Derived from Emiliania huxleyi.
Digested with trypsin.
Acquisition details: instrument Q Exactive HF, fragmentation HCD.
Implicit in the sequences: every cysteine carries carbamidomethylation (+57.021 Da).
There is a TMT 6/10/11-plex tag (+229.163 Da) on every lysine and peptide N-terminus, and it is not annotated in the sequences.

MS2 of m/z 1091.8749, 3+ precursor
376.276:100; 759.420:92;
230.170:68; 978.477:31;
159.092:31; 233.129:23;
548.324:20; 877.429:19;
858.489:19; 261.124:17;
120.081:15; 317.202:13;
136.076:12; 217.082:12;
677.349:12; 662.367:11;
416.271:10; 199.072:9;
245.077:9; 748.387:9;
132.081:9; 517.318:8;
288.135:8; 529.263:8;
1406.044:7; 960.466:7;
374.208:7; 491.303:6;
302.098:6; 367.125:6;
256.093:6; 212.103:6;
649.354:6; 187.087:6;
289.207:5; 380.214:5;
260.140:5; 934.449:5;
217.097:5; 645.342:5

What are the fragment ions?
376.276 (y1 +K), 491.303 (y2 +D), 548.324 (y3 +G), 662.367 (y4 +N), 759.420 (y5 +P), 380.214 (y5 2+), 858.489 (y6 +V), 317.202 (b1 +S), 416.271 (b2 +V), 517.318 (b3 +T), 677.349 (b4 +C), 748.387 (b5 +A), 877.429 (b6 +E), 978.477 (b7 +T), 645.342 (y4-NH3), 960.466 (b7-H2O), 289.207 (a1), 649.354 (a4), 199.072 (int. SE-H2O), 212.103 (int. PN), 217.082 (int. SE), 233.129 (int. PY-CO), 245.077 (int. DE), 260.140 (int. TW-CO), 261.124 (int. PY), 288.135 (int. TW), 302.098 (int. DEG), 374.208 (int. PYL), 120.081 (imm F), 136.076 (imm Y), 159.092 (imm W), 230.170 (cleaved tag)

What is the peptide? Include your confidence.
  SVTCAETPYLFDEGSELTWVPNGDK (0.99)

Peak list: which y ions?
y1, y2, y3, y4, y5 and y6.

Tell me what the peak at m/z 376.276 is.
The ion y1 accounts for m/z 376.276: the last residue (K), charge 1+.

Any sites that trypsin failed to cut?
Missed sites: 0.